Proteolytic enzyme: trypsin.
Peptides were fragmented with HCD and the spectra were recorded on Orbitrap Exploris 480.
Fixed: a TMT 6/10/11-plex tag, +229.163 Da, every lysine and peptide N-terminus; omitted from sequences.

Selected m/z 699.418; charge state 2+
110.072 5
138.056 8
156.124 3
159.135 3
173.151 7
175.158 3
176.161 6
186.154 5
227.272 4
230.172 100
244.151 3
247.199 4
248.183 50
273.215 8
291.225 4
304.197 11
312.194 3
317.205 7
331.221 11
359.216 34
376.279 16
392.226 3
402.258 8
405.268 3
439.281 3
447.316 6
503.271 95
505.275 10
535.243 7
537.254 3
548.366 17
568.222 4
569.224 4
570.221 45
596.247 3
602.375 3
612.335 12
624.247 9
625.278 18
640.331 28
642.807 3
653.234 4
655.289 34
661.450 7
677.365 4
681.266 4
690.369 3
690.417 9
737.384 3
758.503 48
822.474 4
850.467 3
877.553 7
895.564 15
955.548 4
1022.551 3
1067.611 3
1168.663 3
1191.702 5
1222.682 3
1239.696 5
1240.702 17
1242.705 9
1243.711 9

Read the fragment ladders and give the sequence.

The neutral mass is 1396.821 Da for the 2+ precursor at m/z 699.418.

y series, read from the C-terminus, beginning at water plus a proton (19.018):
y1 376.279: +357.261 = K(+229.16)
y2 447.316: +71.037 = A
y3 548.366: +101.050 = T
y4 661.450: +113.084 = L/I
y5 758.503: +97.053 = P
y6 895.564: +137.061 = H
y8 1067.611: +172.047 = tentatively D + G, order unknown
Final y -> MH+: 330.22 = T with the terminal +229.16

Take a proton (1.007) as the start and read the b series from the N-terminus:
b1 331.221: +330.214 = T with the terminal +229.16
b3 503.271: +172.050 = tentatively D + G, order unknown
b4 640.331: +137.060 = H
b5 737.384: +97.053 = P
b6 850.467: +113.083 = L/I
b8 1022.551: +172.084 = tentatively A + T, order unknown
Gap from the last b ion to MH+ - H2O: 357.27 = K(+229.16)

Putting the steps together: T[172.050]HPLTAK. This is not a full sequence. L is written for L/I.

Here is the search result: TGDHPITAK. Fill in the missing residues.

- GD: calculated 172.048, observed 172.050
Total: 1396.808 Da calculated, 1396.821 Da from the precursor.

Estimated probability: 99%
Assignments: imm. H at 110.072; tag ion at 230.172; int PIT at 312.194; b1 at 331.221; y1 at 376.279; y6-18^2 at 439.281; y2 at 447.316; b3 at 503.271; y3 at 548.366; a4 at 612.335; b4 at 640.331; y4 at 661.450; precursor-18^2 at 690.417; b5 at 737.384; y5 at 758.503; a6 at 822.474; b6 at 850.467; y6-18 at 877.553; y6 at 895.564; b8 at 1022.551; y8 at 1067.611